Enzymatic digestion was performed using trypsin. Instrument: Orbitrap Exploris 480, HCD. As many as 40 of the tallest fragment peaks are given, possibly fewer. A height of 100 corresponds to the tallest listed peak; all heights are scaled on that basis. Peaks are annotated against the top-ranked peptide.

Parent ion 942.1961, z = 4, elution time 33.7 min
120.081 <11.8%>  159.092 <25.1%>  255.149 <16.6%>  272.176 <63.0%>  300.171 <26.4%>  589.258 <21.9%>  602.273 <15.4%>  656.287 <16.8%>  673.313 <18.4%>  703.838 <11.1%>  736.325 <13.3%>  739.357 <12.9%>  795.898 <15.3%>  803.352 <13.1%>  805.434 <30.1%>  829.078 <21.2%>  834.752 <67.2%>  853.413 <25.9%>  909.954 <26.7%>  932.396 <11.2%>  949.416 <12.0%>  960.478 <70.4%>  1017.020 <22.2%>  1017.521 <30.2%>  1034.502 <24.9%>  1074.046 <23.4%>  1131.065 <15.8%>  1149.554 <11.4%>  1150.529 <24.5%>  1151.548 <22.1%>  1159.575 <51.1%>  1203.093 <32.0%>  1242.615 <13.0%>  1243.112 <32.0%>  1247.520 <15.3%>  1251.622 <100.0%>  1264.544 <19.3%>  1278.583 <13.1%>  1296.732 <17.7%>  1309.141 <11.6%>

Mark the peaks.
ion	m/z
y7	805.434
y10	1034.502
y12	1278.583
y13(2+)	703.838
y14(2+)	739.357
y15(2+)	795.898
y16(2+)	853.413
y17(2+)	909.954
y18(2+)	960.478
y19(2+)	1017.020
y20(2+)	1074.046
y21(2+)	1131.065
y22(2+)	1159.575
y23(2+)	1203.093
y24(2+)	1251.622
y24(3+)	834.752
b2	300.171
b5	602.273
b6	673.313
b11	1264.544
y24-18(2+)	1242.615
y24-17(2+)	1243.112
b6-17	656.287
b7-17	803.352
b8-17	932.396
b11-17	1247.520
a2	272.176
imm(F)	120.081
imm(W)	159.092
y19(2+) iso1	1017.521

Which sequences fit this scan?
WLGNMAFESNNPSGNNLTIDIAKEDGGDGQGYRPK (99%)

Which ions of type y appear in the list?
y7, y10, y12, y13, y14, y15, y16, y17, y18, y19, y20, y21, y22, y23 and y24.

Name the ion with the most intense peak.
m/z 1251.622 is y24(2+): the last 24 residues (PSGNNLTIDIAKEDGGDGQGYRPK), charge 2+.

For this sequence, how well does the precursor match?
The deviation from the calculated m/z of 942.1945 is +1.7 ppm.

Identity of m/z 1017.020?
That's y19(2+) at m/z 1017.020, in other words the last 19 residues (LTIDIAKEDGGDGQGYRPK), charge 2+.